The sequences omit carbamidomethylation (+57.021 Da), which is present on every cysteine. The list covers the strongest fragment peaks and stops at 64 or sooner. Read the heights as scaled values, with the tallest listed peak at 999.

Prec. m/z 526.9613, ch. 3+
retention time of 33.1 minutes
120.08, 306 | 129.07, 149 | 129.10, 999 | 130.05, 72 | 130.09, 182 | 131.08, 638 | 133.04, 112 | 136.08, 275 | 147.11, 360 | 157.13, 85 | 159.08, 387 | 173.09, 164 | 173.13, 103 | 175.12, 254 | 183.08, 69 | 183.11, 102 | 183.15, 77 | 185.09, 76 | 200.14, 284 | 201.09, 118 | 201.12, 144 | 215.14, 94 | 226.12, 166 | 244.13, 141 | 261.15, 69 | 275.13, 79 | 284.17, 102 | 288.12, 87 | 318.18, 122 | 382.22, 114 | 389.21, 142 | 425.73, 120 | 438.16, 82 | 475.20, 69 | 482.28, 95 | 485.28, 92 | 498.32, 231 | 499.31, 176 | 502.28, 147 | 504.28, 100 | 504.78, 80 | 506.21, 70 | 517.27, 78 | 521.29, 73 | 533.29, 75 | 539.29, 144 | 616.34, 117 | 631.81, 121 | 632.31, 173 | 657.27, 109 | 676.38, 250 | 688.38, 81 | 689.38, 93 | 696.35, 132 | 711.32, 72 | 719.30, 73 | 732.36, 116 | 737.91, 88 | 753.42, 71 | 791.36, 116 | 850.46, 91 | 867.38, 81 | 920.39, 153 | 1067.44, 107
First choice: NLHRLESLNLAGNK
How sure: secure, 99%
Mods: none
Calculated monoisotopic mass: 1577.8638 Da
Explained intensity: 41%
Cleavages seen: 9 of 13
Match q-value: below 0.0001
Protein's organism: Dicentrarchus labrax
Assignments:
120.08, 306 <?> | 129.07, 149 <?> | 129.10, 999 <y1-H2O> | 130.05, 72 <?> | 130.09, 182 <y1-NH3> | 131.08, 638 <y2++> | 133.04, 112 <?> | 136.08, 275 <?> | 147.11, 360 <y1> | 157.13, 85 <?> | 159.08, 387 <?> | 173.09, 164 <?> | 173.13, 103 <?> | 175.12, 254 <?> | 183.08, 69 <?> | 183.11, 102 <?> | 183.15, 77 <?> | 185.09, 76 <?> | 200.14, 284 <a2> | 201.09, 118 <?> | 201.12, 144 <?> | 215.14, 94 <?> | 226.12, 166 <?> | 244.13, 141 <y2-NH3> | 261.15, 69 <y2> | 275.13, 79 <?> | 284.17, 102 <?> | 288.12, 87 <?> | 318.18, 122 <y3> | 382.22, 114 <b6++> | 389.21, 142 <y4> | 425.73, 120 <b7++> | 438.16, 82 <?> | 475.20, 69 <?> | 482.28, 95 <b8++> | 485.28, 92 <y5-NH3> | 498.32, 231 <?> | 499.31, 176 <?> | 502.28, 147 <?> | 504.28, 100 <?> | 504.78, 80 <?> | 506.21, 70 <?> | 517.27, 78 <?> | 521.29, 73 <?> | 533.29, 75 <?> | 539.29, 144 <b9++> | 616.34, 117 <y6> | 631.81, 121 <?> | 632.31, 173 <?> | 657.27, 109 <?> | 676.38, 250 <y12++> | 688.38, 81 <?> | 689.38, 93 <?> | 696.35, 132 <?> | 711.32, 72 <?> | 719.30, 73 <?> | 732.36, 116 <?> | 737.91, 88 <?> | 753.42, 71 <?> | 791.36, 116 <?> | 850.46, 91 <b7> | 867.38, 81 <?> | 920.39, 153 <?> | 1067.44, 107 <?>

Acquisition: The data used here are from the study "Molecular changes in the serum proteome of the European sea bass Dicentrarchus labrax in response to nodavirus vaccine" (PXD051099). The material is from Dicentrarchus labrax. Experimental condition: material: blood serum. Proteolytic enzyme: trypsin. Instrument | Orbitrap Exploris 480.